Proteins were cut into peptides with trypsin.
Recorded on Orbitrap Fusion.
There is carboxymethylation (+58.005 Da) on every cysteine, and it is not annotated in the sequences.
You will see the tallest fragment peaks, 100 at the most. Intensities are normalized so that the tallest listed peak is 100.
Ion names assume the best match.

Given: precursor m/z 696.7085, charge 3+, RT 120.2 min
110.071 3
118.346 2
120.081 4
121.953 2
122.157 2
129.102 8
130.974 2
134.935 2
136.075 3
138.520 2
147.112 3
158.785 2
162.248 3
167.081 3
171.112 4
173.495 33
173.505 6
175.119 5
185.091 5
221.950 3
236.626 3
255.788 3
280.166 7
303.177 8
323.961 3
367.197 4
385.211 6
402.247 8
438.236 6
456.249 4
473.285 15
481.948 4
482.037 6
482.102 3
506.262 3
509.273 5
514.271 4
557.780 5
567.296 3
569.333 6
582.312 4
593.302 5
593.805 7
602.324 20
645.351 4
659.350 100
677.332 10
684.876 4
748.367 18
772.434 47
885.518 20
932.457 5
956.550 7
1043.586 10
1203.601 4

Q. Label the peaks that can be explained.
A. 175.119 y1, 303.177 y3, 402.247 y4, 473.285 y5, 602.324 y6, 659.350 y7, 772.434 y8, 885.518 y9, 956.550 y10, 1043.586 y11, 677.332 b6, 748.367 b7, 932.457 b9, 1203.601 b12, 514.271 b10-H2O++, 557.780 b11-H2O++, 593.302 b12-H2O++, 167.081 int(PS-H2O), 171.112 int(VA), 185.091 int(PS), 385.211 int(PSLS), 456.249 int(PSLSA), 569.333 int(PSLSAL), 593.805 b12-H2O++ M+1

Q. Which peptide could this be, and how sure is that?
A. SKM(ox)SQVAPSLSALIGEAVGAR
Confidence: 99%
Also possible: none

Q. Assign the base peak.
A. m/z 659.350 is due to y7, that is, the last 7 residues (GEAVGAR), charge 1+.

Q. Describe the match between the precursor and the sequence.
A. Theoretical m/z 696.7088; mass error -0.4 ppm.

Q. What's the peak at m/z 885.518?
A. The peak at m/z 885.518 comes from y9, that is, the last 9 residues (LIGEAVGAR), charge 1+.